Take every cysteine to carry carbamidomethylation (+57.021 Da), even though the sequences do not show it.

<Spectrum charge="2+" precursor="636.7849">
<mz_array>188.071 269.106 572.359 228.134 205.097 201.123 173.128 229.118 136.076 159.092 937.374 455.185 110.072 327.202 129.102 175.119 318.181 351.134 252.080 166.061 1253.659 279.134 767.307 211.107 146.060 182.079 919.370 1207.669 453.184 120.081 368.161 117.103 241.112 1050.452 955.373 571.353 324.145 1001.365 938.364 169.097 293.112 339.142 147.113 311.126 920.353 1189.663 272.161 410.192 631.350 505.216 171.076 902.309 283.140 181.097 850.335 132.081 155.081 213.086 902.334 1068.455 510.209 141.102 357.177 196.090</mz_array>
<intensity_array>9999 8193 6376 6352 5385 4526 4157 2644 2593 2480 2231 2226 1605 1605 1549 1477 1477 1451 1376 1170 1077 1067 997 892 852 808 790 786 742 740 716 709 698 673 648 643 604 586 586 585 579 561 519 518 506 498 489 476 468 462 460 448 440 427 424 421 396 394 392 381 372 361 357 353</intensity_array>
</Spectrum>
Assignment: SNHNGQETSLW
Posterior probability: 99%
Formula: C53H77N17O20
Theoretical neutral mass: 1271.5531 Da
Error: +1.7 ppm
Intensity explained: 19%
Taxon: Mus musculus
Cleavage: one end was not made by the enzyme
Fragment assignments: y1 (205.097), y2 (318.181), b3 (339.142), b4 (453.184), b5 (510.209), b7 (767.307), b6-NH3^2 (311.126), b8-H2O (850.335), b9-H2O (937.374), b9-NH3 (938.364), b10-H2O (1050.452), immonium H (110.072), immonium W (159.092)

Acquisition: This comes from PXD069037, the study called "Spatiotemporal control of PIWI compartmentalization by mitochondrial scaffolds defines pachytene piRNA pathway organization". The sample originates from Mus musculus. Proteins were subjected to digestion with trypsin. Spectrometer: Q Exactive. Peaks come from MaxQuant's processed lists, in which most multiply charged fragments are given as 1+.